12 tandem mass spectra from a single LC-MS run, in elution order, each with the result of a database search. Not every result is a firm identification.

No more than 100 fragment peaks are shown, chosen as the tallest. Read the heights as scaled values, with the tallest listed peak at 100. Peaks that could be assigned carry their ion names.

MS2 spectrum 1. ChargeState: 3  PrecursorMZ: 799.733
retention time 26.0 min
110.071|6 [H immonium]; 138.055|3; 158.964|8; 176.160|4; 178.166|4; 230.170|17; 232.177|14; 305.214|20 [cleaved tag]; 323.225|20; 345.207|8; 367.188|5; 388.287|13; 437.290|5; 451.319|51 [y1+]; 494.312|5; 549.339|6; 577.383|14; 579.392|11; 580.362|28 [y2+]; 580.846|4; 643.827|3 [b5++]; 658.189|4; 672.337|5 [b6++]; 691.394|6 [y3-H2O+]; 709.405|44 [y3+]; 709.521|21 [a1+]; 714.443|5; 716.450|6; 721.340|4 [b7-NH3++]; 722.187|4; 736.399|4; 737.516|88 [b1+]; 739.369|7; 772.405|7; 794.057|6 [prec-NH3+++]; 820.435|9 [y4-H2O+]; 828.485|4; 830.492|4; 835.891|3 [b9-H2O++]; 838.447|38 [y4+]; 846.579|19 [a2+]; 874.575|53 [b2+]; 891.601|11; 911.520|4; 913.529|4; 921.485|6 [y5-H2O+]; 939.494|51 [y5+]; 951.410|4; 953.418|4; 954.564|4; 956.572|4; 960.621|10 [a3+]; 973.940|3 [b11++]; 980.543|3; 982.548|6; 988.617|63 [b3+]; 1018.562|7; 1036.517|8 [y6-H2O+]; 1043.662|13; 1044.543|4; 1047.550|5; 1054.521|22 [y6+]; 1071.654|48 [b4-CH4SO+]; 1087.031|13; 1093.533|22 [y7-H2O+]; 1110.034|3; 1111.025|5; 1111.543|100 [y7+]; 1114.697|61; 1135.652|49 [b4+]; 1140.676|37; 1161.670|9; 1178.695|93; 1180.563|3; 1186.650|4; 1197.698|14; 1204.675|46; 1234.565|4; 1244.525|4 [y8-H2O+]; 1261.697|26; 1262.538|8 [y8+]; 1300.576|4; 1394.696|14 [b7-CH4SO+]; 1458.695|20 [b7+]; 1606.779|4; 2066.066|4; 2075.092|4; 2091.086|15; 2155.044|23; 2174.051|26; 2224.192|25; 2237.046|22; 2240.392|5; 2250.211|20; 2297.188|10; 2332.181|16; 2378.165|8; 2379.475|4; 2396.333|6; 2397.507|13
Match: [+304.2071]-K[+304.2071]HNM[+15.9949]C[+47.9847]GDTEEEK[+304.2071] (confidence 90%)
Modifications: a TMTpro tag on the N-terminus, a TMTpro tag on K1, oxidation on M4, trioxidation on C5 and a TMTpro tag on K12
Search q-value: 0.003

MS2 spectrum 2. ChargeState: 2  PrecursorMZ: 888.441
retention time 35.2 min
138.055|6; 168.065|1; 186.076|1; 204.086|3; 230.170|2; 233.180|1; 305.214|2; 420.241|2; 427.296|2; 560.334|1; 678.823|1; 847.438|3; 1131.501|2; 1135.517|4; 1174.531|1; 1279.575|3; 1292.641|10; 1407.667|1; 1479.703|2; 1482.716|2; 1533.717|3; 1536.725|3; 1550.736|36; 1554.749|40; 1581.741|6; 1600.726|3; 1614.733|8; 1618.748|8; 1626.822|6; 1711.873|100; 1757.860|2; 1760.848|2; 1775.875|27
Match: unassigned

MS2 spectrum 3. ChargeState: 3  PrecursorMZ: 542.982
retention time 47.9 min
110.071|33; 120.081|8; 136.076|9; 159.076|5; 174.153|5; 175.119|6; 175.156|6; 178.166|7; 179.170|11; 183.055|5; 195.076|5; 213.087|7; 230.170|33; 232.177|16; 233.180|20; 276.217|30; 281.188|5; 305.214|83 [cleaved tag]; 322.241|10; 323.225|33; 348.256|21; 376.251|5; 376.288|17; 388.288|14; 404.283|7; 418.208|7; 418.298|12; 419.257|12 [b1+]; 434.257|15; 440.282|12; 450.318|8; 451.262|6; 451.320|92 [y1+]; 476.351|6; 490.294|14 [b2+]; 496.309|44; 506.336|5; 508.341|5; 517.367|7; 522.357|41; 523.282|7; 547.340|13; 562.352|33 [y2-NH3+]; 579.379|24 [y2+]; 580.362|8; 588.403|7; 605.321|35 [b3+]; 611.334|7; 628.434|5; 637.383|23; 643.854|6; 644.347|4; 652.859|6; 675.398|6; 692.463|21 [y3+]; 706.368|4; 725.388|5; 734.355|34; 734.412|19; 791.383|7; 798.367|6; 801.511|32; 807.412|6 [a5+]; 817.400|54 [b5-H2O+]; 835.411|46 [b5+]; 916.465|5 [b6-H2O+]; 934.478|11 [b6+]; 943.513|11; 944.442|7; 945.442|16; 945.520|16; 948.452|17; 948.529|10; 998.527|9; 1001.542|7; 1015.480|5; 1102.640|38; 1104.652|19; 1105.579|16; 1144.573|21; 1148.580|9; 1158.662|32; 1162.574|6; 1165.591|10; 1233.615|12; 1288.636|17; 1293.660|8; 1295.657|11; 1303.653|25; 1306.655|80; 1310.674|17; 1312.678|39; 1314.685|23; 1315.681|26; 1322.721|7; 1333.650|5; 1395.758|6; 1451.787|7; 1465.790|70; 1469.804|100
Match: [+304.2071]-NADETVLQK[+304.2071] isolated at M+1 (confidence 99%)
Modifications: a TMTpro tag on the N-terminus and a TMTpro tag on K9
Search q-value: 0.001

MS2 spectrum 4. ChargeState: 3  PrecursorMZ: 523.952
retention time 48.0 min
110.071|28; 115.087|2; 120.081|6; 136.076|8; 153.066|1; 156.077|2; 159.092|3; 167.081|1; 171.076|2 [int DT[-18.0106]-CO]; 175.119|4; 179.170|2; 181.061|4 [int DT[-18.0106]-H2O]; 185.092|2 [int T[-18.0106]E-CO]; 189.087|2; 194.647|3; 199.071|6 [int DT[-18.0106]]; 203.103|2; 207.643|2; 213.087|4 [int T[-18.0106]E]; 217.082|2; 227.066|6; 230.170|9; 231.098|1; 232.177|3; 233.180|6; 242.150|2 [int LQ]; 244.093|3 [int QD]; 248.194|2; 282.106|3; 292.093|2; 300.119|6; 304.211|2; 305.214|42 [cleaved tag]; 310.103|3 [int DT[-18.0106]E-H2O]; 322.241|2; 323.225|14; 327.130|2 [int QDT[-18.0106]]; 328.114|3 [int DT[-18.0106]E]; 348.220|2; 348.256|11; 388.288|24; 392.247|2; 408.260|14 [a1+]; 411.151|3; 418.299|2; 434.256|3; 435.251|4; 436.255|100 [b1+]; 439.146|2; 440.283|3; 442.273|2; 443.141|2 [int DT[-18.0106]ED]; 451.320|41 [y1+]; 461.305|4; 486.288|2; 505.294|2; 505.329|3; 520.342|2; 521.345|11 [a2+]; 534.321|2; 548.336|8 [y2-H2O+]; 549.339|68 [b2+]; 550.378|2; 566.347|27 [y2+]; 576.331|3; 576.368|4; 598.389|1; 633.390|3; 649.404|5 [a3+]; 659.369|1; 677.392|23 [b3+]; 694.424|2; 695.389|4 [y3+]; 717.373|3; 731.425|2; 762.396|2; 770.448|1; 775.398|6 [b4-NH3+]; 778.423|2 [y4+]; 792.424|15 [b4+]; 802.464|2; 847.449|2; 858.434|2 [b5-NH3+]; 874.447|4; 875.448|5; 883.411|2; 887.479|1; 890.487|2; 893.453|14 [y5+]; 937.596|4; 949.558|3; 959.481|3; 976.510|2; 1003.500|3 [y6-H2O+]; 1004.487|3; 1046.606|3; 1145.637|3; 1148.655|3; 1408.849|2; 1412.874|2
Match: [+304.2071]-MLQDT[-18.0106]EDK[+304.2071] (confidence 75%); else [+304.2071]-MLQDTE[-18.0106]DK[+304.2071] (confidence 15%)
Positional isomers that this scan does not fully resolve.

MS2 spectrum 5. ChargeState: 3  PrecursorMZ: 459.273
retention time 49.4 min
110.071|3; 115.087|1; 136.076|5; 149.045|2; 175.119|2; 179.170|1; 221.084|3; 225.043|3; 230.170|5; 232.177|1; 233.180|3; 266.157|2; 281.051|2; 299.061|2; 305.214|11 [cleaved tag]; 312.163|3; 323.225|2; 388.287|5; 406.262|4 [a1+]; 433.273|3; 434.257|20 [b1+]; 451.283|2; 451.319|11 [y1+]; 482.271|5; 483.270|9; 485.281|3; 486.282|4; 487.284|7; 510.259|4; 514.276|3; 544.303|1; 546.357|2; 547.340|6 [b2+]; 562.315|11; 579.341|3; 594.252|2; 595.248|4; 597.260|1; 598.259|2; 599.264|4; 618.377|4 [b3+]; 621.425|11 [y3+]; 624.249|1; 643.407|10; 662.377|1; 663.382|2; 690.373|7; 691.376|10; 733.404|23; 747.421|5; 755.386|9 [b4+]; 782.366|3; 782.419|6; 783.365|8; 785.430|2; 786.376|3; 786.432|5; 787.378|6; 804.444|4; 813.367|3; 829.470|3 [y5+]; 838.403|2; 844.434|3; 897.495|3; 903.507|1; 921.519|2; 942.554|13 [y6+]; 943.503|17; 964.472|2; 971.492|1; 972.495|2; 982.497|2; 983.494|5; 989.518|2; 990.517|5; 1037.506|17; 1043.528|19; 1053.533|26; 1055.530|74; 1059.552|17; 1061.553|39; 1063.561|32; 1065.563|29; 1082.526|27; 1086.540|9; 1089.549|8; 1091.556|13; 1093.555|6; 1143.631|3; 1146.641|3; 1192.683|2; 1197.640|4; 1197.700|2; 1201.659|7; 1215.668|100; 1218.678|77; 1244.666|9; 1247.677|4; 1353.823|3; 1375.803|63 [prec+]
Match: [+304.2071]-EIADAVK[+304.2071] plus a sodium ion in place of a proton (+21.982 Da), site not determined (confidence 40%)

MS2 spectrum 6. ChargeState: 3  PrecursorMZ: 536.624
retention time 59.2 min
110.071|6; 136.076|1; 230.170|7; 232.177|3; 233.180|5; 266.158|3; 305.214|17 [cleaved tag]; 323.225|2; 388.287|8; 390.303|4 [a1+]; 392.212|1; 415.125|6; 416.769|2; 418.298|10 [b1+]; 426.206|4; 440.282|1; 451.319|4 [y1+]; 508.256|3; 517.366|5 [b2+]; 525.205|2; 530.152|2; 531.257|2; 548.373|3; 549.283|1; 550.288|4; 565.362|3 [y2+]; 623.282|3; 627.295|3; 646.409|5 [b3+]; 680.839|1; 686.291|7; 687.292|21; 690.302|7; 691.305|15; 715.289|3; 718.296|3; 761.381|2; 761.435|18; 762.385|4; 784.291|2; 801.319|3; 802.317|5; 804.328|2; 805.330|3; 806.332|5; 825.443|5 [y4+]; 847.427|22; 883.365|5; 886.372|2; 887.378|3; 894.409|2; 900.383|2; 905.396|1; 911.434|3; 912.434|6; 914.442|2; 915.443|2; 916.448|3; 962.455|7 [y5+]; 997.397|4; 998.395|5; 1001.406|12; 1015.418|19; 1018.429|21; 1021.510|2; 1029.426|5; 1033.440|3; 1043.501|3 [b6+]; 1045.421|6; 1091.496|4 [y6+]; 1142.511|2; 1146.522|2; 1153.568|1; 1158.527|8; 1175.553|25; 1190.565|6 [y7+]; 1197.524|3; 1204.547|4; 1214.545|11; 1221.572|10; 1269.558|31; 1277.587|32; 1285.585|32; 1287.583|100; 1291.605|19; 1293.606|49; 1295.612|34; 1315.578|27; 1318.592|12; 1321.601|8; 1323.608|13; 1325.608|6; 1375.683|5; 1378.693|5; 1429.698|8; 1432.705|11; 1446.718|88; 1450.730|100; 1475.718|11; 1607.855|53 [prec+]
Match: [+304.2071]-LVEDMENK[+304.2071] with a sodium ion in place of a proton (+21.982 Da); the site is not settled (confidence 40%)

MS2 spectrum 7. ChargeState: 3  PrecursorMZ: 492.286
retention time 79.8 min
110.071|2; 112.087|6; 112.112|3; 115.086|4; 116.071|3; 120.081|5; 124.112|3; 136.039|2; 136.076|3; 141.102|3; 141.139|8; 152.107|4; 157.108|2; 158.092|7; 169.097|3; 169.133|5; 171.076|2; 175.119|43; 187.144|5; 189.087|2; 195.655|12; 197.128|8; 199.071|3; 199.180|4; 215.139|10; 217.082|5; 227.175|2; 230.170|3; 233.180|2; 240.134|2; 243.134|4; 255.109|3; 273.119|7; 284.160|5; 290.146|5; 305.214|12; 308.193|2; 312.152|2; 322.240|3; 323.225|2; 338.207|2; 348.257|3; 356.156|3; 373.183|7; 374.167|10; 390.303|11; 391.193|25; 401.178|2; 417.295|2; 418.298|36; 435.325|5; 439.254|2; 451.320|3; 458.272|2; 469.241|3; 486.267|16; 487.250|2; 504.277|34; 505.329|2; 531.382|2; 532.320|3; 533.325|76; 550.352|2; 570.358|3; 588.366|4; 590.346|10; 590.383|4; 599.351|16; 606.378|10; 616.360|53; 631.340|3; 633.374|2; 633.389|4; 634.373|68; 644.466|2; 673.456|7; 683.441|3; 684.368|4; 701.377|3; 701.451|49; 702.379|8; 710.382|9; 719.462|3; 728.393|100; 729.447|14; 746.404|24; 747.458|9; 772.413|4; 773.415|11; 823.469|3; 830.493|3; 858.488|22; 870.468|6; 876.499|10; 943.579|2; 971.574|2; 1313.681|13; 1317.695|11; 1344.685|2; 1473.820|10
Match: unknown

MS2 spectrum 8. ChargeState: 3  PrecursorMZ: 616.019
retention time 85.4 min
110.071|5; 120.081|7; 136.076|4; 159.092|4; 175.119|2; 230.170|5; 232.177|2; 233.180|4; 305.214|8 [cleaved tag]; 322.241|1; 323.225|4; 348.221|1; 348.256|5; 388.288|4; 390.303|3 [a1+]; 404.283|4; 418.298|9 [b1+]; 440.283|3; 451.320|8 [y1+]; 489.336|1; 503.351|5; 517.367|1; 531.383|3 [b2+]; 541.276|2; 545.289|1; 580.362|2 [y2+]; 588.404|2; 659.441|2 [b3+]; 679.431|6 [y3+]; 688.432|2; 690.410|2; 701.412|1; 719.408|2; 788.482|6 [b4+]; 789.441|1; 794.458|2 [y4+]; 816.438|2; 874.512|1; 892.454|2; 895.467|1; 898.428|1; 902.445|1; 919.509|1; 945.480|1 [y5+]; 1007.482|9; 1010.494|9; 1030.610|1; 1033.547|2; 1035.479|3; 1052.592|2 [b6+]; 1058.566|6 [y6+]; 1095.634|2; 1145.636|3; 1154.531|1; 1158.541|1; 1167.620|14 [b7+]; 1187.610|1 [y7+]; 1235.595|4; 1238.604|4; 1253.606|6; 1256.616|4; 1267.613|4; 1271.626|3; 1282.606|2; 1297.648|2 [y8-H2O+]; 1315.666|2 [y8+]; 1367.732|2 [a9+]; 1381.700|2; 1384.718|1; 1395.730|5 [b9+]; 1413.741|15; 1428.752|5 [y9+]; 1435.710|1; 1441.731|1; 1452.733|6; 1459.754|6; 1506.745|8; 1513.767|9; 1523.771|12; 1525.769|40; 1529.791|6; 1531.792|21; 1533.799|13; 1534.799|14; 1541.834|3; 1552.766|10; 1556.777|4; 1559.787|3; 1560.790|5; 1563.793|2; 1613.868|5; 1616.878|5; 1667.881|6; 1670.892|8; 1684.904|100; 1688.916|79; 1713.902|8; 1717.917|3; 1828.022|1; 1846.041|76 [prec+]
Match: [+304.2071]-LIQELEDVEK[+304.2071] plus a sodium ion in place of a proton (+21.982 Da), site not determined (confidence 40%)

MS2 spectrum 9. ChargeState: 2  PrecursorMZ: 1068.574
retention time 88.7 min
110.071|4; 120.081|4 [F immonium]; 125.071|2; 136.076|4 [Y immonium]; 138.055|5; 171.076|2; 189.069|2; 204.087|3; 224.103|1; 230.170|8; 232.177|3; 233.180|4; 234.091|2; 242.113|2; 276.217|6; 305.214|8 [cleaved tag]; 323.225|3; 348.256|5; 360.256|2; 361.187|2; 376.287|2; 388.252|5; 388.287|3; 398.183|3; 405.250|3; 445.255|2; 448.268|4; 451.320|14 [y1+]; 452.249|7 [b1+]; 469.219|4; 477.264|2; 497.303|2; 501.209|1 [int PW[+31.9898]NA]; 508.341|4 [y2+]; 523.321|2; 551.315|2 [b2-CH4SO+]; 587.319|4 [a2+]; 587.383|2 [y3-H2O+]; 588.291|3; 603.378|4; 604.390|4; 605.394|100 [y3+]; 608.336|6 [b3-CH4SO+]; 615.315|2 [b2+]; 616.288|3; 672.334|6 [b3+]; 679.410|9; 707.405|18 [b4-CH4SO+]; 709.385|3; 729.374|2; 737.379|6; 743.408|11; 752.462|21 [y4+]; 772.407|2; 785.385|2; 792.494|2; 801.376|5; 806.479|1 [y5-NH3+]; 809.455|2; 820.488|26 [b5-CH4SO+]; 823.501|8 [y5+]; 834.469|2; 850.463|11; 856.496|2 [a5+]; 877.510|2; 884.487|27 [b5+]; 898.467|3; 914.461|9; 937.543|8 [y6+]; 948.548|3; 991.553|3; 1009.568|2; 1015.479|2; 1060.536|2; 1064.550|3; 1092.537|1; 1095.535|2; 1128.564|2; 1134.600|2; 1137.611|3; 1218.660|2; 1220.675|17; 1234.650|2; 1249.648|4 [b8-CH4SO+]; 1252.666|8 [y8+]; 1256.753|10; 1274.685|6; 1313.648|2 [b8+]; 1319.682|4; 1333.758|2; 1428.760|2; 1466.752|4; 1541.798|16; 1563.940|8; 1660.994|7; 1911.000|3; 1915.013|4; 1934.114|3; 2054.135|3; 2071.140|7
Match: [+304.2071]-M[+15.9949]YGVLPW[+31.9898]NAFPGK[+304.2071] (confidence 85%)
Modifications: a TMTpro tag on the N-terminus, oxidation on M1, dioxidation on W7 and a TMTpro tag on K13
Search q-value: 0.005

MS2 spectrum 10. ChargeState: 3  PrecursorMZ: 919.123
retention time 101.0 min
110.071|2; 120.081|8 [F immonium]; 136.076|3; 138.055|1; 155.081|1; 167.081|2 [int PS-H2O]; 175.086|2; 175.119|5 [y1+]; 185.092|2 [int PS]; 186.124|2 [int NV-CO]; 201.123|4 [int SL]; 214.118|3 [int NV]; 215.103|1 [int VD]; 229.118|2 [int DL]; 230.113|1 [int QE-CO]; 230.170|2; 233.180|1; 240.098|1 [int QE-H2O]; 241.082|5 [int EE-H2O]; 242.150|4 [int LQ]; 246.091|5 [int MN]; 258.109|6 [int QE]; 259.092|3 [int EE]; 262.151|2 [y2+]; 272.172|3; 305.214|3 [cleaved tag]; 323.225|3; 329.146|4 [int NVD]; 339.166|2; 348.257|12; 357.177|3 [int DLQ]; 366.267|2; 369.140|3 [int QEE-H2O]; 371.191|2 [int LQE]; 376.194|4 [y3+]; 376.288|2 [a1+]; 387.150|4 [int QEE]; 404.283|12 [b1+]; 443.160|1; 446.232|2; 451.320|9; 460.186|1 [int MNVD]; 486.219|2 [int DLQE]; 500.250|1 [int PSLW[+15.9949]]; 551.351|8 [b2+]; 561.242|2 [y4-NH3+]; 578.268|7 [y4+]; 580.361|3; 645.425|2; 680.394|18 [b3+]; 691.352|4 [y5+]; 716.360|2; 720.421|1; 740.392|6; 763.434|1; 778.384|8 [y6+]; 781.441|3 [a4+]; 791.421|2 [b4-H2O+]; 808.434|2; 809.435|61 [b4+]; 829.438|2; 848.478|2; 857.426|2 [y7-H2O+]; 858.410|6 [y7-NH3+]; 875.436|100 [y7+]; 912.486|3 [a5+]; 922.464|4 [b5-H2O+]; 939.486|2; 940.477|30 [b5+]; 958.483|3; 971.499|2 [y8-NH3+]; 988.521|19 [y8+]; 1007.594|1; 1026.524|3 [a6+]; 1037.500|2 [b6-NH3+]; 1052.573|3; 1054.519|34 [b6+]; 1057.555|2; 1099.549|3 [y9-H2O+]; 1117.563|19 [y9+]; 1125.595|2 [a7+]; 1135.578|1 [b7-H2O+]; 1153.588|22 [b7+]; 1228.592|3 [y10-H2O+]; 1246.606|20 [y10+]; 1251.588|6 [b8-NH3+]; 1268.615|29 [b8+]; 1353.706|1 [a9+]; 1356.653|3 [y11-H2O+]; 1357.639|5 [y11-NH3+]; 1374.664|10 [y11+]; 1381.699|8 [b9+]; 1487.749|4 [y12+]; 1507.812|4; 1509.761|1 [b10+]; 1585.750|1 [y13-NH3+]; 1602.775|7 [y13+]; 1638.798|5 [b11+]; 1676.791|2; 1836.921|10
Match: [+304.2071]-VFEEMNVDLQEELPSLW[+15.9949]NSR (confidence 90%)
Modifications: a TMTpro tag on the N-terminus and oxidation on W17
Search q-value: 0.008

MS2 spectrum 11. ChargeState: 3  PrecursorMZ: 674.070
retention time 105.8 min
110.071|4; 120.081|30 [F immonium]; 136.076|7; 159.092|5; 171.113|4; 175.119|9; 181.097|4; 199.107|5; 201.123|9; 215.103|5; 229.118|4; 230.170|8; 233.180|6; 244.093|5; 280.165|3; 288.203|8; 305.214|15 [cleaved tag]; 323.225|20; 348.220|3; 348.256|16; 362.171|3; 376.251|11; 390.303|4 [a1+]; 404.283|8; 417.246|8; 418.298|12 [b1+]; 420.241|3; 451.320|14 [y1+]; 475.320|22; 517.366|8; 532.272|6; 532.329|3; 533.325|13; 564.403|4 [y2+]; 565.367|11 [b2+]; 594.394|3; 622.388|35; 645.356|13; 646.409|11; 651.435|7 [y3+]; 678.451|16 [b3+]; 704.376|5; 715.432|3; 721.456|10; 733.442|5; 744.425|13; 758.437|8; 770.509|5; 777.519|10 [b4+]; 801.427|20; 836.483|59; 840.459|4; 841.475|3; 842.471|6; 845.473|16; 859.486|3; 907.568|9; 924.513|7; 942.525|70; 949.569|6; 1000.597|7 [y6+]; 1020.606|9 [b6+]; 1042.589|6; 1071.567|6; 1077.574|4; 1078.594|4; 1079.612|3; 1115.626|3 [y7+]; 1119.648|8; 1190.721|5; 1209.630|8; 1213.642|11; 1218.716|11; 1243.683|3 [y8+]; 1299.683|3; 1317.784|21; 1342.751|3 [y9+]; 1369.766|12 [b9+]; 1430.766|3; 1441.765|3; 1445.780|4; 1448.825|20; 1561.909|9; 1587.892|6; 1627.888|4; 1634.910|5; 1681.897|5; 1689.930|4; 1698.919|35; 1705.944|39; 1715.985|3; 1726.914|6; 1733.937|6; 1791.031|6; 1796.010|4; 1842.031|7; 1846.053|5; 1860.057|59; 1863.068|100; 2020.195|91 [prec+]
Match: [+304.2071]-LFLVQDLVDSLK[+304.2071] and a sodium ion in place of a proton (+21.982 Da), position not fixed by the fragments (confidence 40%)

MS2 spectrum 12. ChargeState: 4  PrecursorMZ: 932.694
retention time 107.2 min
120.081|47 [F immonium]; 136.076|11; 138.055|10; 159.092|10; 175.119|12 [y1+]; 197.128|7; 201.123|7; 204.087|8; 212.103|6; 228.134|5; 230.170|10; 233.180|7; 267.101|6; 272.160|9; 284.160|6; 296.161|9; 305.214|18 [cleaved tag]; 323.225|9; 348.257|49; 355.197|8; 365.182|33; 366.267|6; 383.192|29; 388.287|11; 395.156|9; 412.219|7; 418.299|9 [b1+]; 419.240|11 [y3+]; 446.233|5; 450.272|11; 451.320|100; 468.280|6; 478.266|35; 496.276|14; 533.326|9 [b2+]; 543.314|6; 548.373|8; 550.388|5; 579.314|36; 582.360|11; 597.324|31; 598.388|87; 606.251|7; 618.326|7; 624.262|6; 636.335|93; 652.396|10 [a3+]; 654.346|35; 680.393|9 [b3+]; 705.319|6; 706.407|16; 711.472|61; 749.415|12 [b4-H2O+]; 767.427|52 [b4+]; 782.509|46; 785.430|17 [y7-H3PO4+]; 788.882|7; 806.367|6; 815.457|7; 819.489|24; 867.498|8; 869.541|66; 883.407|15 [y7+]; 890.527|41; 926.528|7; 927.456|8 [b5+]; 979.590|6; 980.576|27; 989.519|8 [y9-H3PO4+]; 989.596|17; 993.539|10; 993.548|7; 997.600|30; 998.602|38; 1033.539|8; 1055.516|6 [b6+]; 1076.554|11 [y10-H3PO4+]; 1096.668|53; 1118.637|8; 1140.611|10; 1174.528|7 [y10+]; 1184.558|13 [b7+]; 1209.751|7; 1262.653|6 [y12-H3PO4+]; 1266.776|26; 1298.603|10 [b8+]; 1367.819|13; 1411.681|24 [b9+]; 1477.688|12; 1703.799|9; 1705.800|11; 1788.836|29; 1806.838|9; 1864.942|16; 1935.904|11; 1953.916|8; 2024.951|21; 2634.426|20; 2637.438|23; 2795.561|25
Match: [+304.2071]-LDFSC[+57.0215]QENLLQDLSDDGISVSGFPLSS[+79.9663]PFR (confidence 75%); else [+304.2071]-LDFSC[+57.0215]QENLLQDLSDDGISVSGFPLS[+79.9663]SPFR (confidence 20%)
Positional isomers that this scan does not fully resolve.

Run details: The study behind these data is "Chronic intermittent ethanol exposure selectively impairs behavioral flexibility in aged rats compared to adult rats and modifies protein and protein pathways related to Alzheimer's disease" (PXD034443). Organism(s): Rattus norvegicus. The sample: material: hippocampus; time: aged (70 weeks old at start); tmt mix: ethanol gavage and water gavage rats; fraction: 21. Protein cleavage by trypsin. For these measurements the instrument was Q Exactive HF.